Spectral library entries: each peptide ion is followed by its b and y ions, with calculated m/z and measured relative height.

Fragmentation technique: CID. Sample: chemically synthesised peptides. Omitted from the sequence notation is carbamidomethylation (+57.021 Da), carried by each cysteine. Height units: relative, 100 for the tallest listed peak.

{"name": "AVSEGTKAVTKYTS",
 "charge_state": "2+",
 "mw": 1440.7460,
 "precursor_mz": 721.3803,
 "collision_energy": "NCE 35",
 "x": [207.098,258.145,337.179,370.161,372.698,385.208,387.187,422.232,444.209,449.256,498.256,499.779,528.290,536.803,545.257,592.812,599.304,618.335,636.328,668.859,673.352,685.862,698.372,744.389,769.409,843.457,897.504,944.505,998.552,1055.573,1072.600,1184.616,1235.663,1271.648],
 "I": [1.1,5.5,1.1,8.8,3.3,2.2,5.5,1.1,4.4,3.3,19.8,11.0,18.7,6.6,11.0,9.9,28.6,46.1,62.6,100.0,34.1,49.4,20.9,17.6,20.9,36.3,14.3,26.4,4.4,15.4,36.3,4.4,5.5,7.7],
 "assignment": ["y2","b3","b7++","y3","b8++","y7++","b4","b9++","b5","y8++","y4","y9++","y10++","b11++","b6","y11++","y5","b12++","y12++","b13++","b7","y13++","y6","b8","y7","b9","y8","b10","y9","y10","b11","y11","b12","y12"]}

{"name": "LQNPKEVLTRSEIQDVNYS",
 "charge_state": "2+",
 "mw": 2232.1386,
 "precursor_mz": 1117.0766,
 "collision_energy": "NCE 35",
 "x": [356.193,383.156,698.383,710.383,725.310,809.452,818.954,838.394,876.468,922.536,926.002,939.484,983.024,996.505,1023.583,1054.469,1060.535,1064.555,1179.684,1210.570,1266.716,1311.618,1395.759,1424.702,1508.843,1523.770,1636.902,1652.813,1751.929,1850.997,1877.960],
 "I": [6.1,12.1,12.1,9.1,9.1,9.1,21.2,3.0,100.0,9.1,75.8,15.1,78.8,15.1,6.1,6.1,6.1,97.0,15.1,12.1,6.1,18.2,30.3,18.2,39.4,15.1,15.1,9.1,6.1,6.1,12.1],
 "assignment": ["b3","y3","b12++","b6","y6","b7","b14++","y7","b15++","b8","b16++","y16++","b17++","y17++","b9","y9","y18++","b18++","b10","y10","b11","y11","b12","y12","b13","y13","b14","y14","b15","b16","y16"]}

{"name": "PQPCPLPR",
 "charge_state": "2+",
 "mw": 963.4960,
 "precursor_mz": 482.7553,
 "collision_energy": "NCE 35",
 "x": [226.119,272.172,370.200,739.392],
 "I": [34.0,1.0,8.0,100.0],
 "assignment": ["b2","y2","y6++","y6"]}